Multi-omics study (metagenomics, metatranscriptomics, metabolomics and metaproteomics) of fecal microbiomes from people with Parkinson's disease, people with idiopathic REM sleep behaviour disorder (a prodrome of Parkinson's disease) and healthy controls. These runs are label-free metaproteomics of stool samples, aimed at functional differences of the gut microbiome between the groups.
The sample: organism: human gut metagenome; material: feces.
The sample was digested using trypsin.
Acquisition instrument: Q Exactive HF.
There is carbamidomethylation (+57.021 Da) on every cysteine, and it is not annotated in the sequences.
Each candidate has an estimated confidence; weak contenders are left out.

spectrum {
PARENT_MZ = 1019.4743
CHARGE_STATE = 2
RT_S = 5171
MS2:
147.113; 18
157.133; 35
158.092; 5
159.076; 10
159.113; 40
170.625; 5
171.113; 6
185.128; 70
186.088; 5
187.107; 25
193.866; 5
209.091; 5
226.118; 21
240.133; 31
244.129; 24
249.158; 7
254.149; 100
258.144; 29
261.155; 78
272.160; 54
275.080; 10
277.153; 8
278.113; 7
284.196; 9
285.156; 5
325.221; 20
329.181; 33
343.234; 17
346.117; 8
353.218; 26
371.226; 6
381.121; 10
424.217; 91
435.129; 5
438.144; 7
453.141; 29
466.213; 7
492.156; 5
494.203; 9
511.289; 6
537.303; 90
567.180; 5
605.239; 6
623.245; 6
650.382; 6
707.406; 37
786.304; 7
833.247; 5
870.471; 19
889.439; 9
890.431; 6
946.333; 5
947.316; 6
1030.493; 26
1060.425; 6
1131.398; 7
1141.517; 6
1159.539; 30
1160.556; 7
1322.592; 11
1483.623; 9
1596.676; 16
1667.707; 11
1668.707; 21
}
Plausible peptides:
1. IASVANCYECYGIIYNK (confidence 99%)
Formula: C90H136N22O28S2 | Mass error: +0.2 ppm | Intensity explained: 89% | Cleavages seen: 14 of 16 | Observed mass: 2036.934 Da
Assignments: 147.11 (y1), 157.13 (a2), 158.09 (int(AN-CO)), 159.08 (int(AS)), 159.11 (int(SV-CO)), 171.11 (int(VA)), 185.13 (b2), 186.09 (int(AN)), 187.11 (int(SV)), 240.13 (int(ASV-H2O)), 244.13 (y2-NH3), 249.16 (int(IY-CO)), 254.15 (b3-H2O), 258.14 (int(ASV)), 261.16 (y2), 272.16 (b3), 275.08 (int(NC)), 277.15 (int(IY)), 278.11 (int(YN)), 284.20 (int(GII)), 285.16 (int(VAN)), 329.18 (int(ASVA)), 343.23 (a4), 346.12 (int(ANC)), 353.22 (b4-H2O), 371.23 (b4), 381.12 (int(CYG)), 424.22 (y3), 435.13 (int(CYE-H2O)), 438.14 (int(NCY)), 453.14 (int(CYE)), 494.20 (int(CYGI)), 537.30 (y4), 567.18 (int(NCYE)), 650.38 (y5), 707.41 (y6), 870.47 (y7), 1030.49 (y8), 1141.52 (y9-H2O), 1159.54 (y9), 1160.56 (y9 isotope), 1322.59 (y10), 1483.62 (b13-H2O), 1596.68 (y12), 1667.71 (y13), 1668.71 (y13 isotope)